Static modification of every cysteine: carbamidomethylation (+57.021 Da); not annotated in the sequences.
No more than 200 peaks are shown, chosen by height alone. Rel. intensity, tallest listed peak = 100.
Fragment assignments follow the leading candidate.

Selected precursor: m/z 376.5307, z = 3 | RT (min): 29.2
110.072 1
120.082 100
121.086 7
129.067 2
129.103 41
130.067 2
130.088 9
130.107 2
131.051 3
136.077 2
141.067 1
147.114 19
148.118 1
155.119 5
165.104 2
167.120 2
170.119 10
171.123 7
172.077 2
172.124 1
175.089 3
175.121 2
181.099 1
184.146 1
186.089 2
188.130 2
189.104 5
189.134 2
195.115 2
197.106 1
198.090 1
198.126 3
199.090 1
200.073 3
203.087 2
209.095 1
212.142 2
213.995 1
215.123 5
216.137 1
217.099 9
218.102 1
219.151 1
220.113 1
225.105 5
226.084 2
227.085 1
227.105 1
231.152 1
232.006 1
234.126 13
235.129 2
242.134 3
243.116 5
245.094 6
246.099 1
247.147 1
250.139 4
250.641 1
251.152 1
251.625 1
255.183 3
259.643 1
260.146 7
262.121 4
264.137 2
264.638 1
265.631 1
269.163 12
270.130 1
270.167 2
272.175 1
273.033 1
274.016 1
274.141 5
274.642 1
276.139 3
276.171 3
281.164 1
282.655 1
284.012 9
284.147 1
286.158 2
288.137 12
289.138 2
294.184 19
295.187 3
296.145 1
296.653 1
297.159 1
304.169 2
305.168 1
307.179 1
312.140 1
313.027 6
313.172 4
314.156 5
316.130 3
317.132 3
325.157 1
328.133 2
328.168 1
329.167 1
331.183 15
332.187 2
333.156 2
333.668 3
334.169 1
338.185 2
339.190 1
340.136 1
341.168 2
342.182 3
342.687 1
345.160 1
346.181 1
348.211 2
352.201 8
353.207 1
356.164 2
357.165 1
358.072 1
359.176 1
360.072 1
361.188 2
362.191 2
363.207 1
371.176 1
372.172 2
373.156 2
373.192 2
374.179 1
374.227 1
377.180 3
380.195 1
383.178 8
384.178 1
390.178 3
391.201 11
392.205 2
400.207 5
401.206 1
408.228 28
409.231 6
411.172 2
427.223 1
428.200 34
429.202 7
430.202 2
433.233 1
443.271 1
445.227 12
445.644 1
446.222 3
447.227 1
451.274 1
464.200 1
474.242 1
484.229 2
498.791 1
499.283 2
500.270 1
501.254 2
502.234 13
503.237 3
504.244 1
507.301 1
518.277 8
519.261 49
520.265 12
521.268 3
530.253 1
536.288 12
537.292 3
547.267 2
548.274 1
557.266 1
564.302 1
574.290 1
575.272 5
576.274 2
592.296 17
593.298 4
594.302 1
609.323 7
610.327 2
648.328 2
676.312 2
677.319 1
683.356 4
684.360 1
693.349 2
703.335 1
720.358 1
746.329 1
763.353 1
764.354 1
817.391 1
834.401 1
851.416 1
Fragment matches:
m/z 147.114: y1+
m/z 294.184: y2+
m/z 408.228: y3+
m/z 536.288: y4+
m/z 683.356: y5+
m/z 342.182: y5++
m/z 260.146: b2+
m/z 331.183: b3+
m/z 445.227: b4+
m/z 592.296: b5+
m/z 296.653: b5++
m/z 720.358: b6+
m/z 834.401: b7+
m/z 129.103: y1-H2O+
m/z 130.088: y1-NH3+
m/z 276.171: y2-H2O+
m/z 391.201: y3-NH3+
m/z 518.277: y4-H2O+
m/z 519.261: y4-NH3+
m/z 333.668: y5-NH3++
m/z 851.416: y7-NH3+
m/z 242.134: b2-H2O+
m/z 243.116: b2-NH3+
m/z 313.172: b3-H2O+
m/z 314.156: b3-NH3+
m/z 428.200: b4-NH3+
m/z 574.290: b5-H2O+
m/z 575.272: b5-NH3+
m/z 288.137: b5-NH3++
m/z 703.335: b6-NH3+
m/z 564.302: a5+
m/z 186.089: internal AN
m/z 203.087: internal MA
m/z 234.126: internal NF-CO
m/z 262.121: internal NF
m/z 276.139: internal FQ
m/z 317.132: internal MAN
m/z 333.156: internal ANF
m/z 390.178: internal NFQ
m/z 464.200: internal MANF
m/z 120.082: immonium F
m/z 121.086: immonium F isotope
m/z 130.107: y1-H2O+ isotope
m/z 148.118: y1+ isotope
m/z 235.129: internal NF-CO isotope
m/z 295.187: y2+ isotope
m/z 332.187: b3+ isotope
m/z 334.169: y5-NH3++ isotope
m/z 342.687: y5++ isotope
m/z 392.205: y3-NH3+ isotope
m/z 409.231: y3+ isotope
m/z 429.202: b4-NH3+ isotope
m/z 430.202: b4-NH3+ 2nd isotope
m/z 520.265: y4-NH3+ isotope
m/z 521.268: y4-NH3+ 2nd isotope
m/z 537.292: y4+ isotope
m/z 576.274: b5-NH3+ isotope
m/z 593.298: b5+ isotope
m/z 594.302: b5+ 2nd isotope
m/z 684.360: y5+ isotope
Match: KMANFQNFK - 0.99
PTMs: none | Molecular formula: C51H78N14O13S | Error: +9.7 ppm | Intensity explained: 65% | Protein's organism: Homo sapiens

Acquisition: Source species: Homo sapiens. Digestion: trypsin. Acquired with HCD fragmentation.